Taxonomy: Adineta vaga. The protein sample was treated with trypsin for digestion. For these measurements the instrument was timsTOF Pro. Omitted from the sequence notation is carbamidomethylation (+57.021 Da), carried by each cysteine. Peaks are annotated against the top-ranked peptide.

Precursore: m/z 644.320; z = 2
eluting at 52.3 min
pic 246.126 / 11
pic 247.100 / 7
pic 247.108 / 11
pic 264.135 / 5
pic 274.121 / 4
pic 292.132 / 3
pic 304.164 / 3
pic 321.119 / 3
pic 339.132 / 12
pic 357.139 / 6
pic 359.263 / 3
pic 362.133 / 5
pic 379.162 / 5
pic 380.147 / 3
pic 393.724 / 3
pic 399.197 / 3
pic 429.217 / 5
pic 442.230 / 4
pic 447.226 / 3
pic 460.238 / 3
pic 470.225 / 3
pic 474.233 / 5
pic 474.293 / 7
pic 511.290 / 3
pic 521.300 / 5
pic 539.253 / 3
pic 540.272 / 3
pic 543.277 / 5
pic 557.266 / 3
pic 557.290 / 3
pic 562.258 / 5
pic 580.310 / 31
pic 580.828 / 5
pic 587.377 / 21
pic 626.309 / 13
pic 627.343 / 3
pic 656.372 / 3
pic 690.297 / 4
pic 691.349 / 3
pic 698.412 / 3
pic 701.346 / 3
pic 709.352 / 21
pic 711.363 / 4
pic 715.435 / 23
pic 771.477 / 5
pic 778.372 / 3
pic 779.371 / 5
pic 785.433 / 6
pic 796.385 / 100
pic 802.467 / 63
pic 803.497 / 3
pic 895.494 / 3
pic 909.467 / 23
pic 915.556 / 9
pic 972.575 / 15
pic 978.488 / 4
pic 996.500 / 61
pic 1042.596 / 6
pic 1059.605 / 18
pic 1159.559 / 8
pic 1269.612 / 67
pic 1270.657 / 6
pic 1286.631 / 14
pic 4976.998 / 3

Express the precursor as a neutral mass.
1286.625 Da = 2 × (m/z − 1.00728).

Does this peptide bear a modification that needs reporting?
No, none to report.

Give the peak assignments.
a2 = 264.135; b2-H2O = 274.121; b2 = 292.132; y2 = 304.164; b3-NH3 = 362.133; b3 = 379.162; SEY internal = 380.147; b4-H2O = 474.233; y4 = 580.310; y5 = 709.352; y6-H2O = 778.372; y6 = 796.385; y7 = 909.467; y8-H2O = 978.488; y8 = 996.500; y9 = 1159.559

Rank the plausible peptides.
QYSLSEYIER
Match probability: 0.99
Other contenders: none

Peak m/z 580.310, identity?
m/z 580.310 corresponds to y4, i.e. the last 4 residues (YIER), charge 1+.

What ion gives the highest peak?
m/z 796.385 is due to y6, that is, the last 6 residues (SEYIER), charge 1+.

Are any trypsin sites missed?
None.